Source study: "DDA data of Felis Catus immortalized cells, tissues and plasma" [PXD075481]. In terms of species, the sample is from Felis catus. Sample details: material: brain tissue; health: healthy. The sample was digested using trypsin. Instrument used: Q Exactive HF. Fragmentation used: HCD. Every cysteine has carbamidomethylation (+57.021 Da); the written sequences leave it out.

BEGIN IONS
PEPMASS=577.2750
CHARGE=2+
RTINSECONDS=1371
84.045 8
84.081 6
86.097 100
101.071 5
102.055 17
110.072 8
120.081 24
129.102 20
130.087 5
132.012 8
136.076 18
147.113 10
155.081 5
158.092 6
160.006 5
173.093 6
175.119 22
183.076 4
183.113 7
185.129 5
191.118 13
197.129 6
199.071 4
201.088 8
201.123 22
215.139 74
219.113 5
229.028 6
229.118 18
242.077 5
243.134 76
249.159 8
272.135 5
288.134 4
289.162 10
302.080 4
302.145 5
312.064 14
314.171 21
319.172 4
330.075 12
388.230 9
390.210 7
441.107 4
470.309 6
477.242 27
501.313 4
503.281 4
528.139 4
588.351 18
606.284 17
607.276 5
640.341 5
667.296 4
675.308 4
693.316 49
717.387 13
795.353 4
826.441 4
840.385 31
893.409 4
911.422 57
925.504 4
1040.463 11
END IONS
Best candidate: LEAFSESAGSR - 0.99
Mods: none; Molecular formula: C48H76N14O19; Monoisotopic mass: 1152.5411 Da; Mass error: -4.9 ppm; Intensity explained: 66%; Backbone bonds with an ion: 9 of 10; Observed mass: 1152.535 Da
Identified fragments: 84.045 = imm E-H2O, 86.097 = imm L/I, 102.055 = imm E, 120.081 = imm F, 158.092 = y1-NH3, 173.093 = int(EA-CO), 175.119 = y1, 183.076 = int(EA-H2O), 191.118 = int(AF-CO), 201.088 = int(EA), 215.139 = a2, 219.113 = int(AF), 243.134 = b2, 302.145 = y3-NH3, 314.171 = b3, 319.172 = y3, 390.210 = y4, 477.242 = y5, 606.284 = y6, 675.308 = y7-H2O, 693.316 = y7, 840.385 = y8, 893.409 = y9-H2O, 911.422 = y9, 1040.463 = y10